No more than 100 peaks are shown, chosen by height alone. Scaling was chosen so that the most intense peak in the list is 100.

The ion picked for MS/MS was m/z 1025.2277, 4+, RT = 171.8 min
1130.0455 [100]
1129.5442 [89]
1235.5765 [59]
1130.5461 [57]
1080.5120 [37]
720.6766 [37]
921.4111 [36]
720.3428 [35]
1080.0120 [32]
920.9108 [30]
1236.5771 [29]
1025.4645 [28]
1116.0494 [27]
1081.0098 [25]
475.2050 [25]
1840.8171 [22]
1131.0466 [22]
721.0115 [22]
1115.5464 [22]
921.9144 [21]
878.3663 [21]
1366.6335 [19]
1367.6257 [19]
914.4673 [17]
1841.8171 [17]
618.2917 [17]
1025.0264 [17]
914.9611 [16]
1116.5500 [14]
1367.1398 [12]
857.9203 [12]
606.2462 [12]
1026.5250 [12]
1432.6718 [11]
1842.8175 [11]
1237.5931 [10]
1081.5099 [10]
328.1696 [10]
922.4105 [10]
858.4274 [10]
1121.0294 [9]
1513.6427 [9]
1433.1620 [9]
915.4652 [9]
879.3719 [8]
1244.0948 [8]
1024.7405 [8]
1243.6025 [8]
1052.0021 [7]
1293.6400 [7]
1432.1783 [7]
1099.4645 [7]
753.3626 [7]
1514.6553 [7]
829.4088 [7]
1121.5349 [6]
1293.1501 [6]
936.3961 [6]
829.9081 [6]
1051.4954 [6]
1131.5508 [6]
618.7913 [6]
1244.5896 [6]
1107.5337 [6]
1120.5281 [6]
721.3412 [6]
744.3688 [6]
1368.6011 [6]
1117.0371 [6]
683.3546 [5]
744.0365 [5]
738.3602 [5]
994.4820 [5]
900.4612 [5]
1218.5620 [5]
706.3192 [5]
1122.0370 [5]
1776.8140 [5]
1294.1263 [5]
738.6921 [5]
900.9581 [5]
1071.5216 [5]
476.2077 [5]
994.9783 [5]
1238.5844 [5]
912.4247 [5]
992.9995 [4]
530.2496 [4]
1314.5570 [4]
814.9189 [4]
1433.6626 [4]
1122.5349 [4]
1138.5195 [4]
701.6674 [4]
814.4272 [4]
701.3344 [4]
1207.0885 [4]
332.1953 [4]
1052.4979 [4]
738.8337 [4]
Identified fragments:
y3	332.1953
y6	706.3192
y8	878.3663
y10	1138.5195
y11	1235.5765
y11++	618.2917
y12	1366.6335
y13	1513.6427
y16	1840.8171
y16++	920.9108
b13++	683.3546
b15++	829.4088
b16++	857.9203
b17++	914.4673
b18++	994.4820
b19++	1051.4954
b19+++	701.3344
b20++	1080.0120
b20+++	720.3428
b21++	1129.5442
b21+++	753.3626
b23++	1243.6025
b26++	1432.1783
y10-H2O	1120.5281
y11-NH3	1218.5620
y16-CH4SO	1776.8140
b21-NH3++	1121.0294
int. VPM	328.1696
int. PMVM(+15.99)	475.2050
int. PMVM(+15.99)M	606.2462
int. PMVM(+15.99) M+1	476.2077
y11++ M+1	618.7913
b19+++ M+1	701.6674
b20+++ M+1	720.6766
b20+++ M+2	721.0115
b20+++ M+3	721.3412
b15++ M+1	829.9081
b16++ M+1	858.4274
y8 M+1	879.3719
b17++ M+1	914.9611
b17++ M+2	915.4652
y16++ M+1	921.4111
y16++ M+2	921.9144
y16++ M+3	922.4105
b18++ M+1	994.9783
b19++ M+1	1052.0021
b19++ M+2	1052.4979
b20++ M+1	1080.5120
b20++ M+2	1081.0098
b20++ M+3	1081.5099
b21-NH3++ M+1	1121.5349
b21-NH3++ M+2	1122.0370
b21-NH3++ M+3	1122.5349
b21++ M+1	1130.0455
b21++ M+2	1130.5461
b21++ M+3	1131.0466
y11 M+1	1236.5771
b23++ M+1	1244.0948
b23++ M+2	1244.5896
y12 M+1	1367.6257
b26++ M+1	1432.6718
b26++ M+2	1433.1620
b26++ M+3	1433.6626
y13 M+1	1514.6553
y16 M+1	1841.8171
y16 M+2	1842.8175
What it could be: {"TRAFITHSGSHGIYEGIC(+57.02)NGVPMVM(+15.99)MPLFGDQMDNAK": 0.95}
Calculated monoisotopic mass: 4096.8726 Da
Precursor error: +2.2 ppm
Measured neutral mass: 4096.882 Da
Residues whose order the peaks leave open: T1-I13, Y14-E15, P22-M23, L28-F29, G30-D31, Q32-D34, N35-K37

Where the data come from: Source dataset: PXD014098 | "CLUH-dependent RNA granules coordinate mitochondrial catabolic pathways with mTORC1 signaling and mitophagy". The analysed material came from Mus musculus. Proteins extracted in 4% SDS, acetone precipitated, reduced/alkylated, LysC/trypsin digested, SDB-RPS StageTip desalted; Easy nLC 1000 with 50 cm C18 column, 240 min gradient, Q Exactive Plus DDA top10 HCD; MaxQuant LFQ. Conditions of this sample: material: primary hepatocytes; genotype: liver-specific Cluh knockout. Proteolysis: trypsin. Spectra were acquired by HCD fragmentation.